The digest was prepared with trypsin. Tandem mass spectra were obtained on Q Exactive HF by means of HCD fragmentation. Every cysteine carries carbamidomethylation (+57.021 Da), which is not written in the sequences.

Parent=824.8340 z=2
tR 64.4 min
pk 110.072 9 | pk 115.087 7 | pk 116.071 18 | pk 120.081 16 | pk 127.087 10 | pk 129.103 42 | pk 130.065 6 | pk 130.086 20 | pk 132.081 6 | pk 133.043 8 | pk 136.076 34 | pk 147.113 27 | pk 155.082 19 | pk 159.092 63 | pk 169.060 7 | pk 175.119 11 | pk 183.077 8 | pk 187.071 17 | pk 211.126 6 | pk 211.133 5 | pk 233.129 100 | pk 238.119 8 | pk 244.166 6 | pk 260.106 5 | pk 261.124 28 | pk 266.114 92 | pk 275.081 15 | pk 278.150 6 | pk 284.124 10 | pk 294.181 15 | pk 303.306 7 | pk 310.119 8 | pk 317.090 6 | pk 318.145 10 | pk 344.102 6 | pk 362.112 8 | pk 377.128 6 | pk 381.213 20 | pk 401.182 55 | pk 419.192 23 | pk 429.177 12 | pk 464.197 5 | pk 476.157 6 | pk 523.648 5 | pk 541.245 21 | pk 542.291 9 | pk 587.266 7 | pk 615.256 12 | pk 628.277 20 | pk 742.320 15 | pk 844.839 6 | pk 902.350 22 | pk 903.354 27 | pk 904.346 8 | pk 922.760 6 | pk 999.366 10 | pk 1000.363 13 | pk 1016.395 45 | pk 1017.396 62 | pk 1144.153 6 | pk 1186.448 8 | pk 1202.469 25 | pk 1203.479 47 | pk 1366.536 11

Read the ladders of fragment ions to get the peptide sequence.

Precursor at m/z 824.8340 and 2+, hence neutral mass 1647.653 Da.

y-ion ladder, read starting at the C-terminus, from H2O plus a proton (19.018):
y1 147.113: +128.095 = K
y2 294.181: +147.068 = F
y3 381.213: +87.032 = S
y4 541.245: +160.032 = C(+57.02)
y5 628.277: +87.032 = S
y6 742.320: +114.043 = N
y7 902.350: +160.030 = C(+57.02)
y8 1016.395: +114.045 = N
y9 1202.469: +186.074 = W
Subtract the last y ion from the whole peptide (MH+): 446.19 = a gap that this step does not resolve

Starting from a proton (1.007), the b series reads from the N-terminus:
b? 187.071: +186.064 = possibly W, or A + D, or E + G (order not shown)
b? 284.124: +97.053 = P

b 284.124 plus y 1202.469 differs from the neutral mass plus two protons by 163.07 = Y

Partial sequence: [186.064 Da]PYWNCNSCSFK.

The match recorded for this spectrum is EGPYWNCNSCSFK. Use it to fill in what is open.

186.064: EG, 186.064 by calculation
Peptide mass: 1647.645 Da (calculated).

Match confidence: 99%
Labelled peaks: 233.129: PY-CO internal, 266.114: b(3)-H2O, 159.092: imm. W, 1016.395: y(8), 129.103: y(1)-H2O, 136.076: imm. Y, 261.124: PY internal, 147.113: y(1), 1202.469: y(9), 902.350: y(7), 541.245: y(4), 130.086: y(1)-NH3, 381.213: y(3), 628.277: y(5), 155.082: GP internal, 187.071: b(2), 120.081: imm. F, 742.320: y(6), 275.081: NC internal, 294.181: y(2), 429.177: b(4)-H2O, 615.256: b(5)-H2O, 284.124: b(3), 127.087: GP-CO internal, 999.366: y(8)-NH3, 318.145: GPY internal, 133.043: imm. C(cam), 362.112: CNS internal, 169.060: b(2)-H2O, 344.102: CNS-H2O internal, 476.157: NCNS internal, 464.197: YWN internal